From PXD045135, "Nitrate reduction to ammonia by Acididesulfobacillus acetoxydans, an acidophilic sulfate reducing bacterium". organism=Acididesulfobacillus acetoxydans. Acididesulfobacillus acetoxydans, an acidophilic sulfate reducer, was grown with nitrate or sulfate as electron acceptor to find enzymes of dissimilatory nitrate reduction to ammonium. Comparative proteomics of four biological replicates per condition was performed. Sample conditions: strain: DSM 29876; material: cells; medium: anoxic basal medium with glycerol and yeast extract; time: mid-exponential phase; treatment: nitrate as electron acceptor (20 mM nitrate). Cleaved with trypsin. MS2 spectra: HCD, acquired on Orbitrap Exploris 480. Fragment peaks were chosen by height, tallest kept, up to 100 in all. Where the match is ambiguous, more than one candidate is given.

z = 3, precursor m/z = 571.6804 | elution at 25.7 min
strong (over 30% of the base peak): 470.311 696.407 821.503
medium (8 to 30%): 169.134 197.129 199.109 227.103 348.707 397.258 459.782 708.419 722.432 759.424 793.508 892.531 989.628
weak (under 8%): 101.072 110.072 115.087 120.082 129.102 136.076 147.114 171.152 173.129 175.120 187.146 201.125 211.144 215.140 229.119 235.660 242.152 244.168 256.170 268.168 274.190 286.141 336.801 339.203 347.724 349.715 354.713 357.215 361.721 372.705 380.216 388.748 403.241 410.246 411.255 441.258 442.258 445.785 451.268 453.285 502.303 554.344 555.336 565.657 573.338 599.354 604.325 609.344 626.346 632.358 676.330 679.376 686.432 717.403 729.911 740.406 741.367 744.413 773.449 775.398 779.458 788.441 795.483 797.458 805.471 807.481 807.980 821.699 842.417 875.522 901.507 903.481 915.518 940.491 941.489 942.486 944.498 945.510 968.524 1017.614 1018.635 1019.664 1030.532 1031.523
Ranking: {"VGQRLPGLPVPEPVVR": "99%"}
Modifications: none | Molecular formula: C78H133N23O20 | Theoretical neutral mass: 1712.0097 Da | Precursor mass error: +5.6 ppm | Species: Acididesulfobacillus acetoxydans | Neutral mass: 1712.019 Da | Residues whose order the peaks leave open: G2-R4, P6-G7, P13-V14
Annotation:
* 101.072 = imm. Q
* 129.102 = a2
* 169.134 = int PV-CO
* 175.120 = y1
* 197.129 = int PV
* 199.109 = int PE-CO
* 211.144 = int LP
* 227.103 = int PE
* 235.660 = y4++
* 268.168 = int LPG
* 274.190 = y2
* 348.707 = y6++
* 354.713 = b7++
* 411.255 = b8++
* 441.258 = b4
* 451.268 = b9-NH3++
* 453.285 = y4-NH3
* 459.782 = b9++
* 470.311 = y4
* 554.344 = b5
* 599.354 = y5
* 679.376 = y6-NH3
* 696.407 = y6
* 708.419 = b7
* 793.508 = a8
* 795.483 = y7
* 807.481 = y15++
* 807.980 = y15++ iso1
* 821.503 = b8
* 892.531 = y8